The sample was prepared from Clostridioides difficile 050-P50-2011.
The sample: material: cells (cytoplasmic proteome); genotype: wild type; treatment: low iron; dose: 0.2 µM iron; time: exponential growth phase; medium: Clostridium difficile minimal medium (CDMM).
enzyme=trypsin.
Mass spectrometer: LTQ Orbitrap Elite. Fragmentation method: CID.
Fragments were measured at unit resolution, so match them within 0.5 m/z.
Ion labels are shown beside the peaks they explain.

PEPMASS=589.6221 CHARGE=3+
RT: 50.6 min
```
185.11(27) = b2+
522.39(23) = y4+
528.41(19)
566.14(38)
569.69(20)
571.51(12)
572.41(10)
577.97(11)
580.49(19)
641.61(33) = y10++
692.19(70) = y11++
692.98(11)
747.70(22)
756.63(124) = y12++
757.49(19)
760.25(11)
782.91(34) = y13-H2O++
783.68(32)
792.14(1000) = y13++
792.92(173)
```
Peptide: ALAETPEEKEFLM[Oxidation]DK, 90%
Precursor error: +0.0 ppm | Bond coverage: 5 of 14 | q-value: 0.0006 | Stretches of unproven order: A1-L2, P6-F11, L12-K15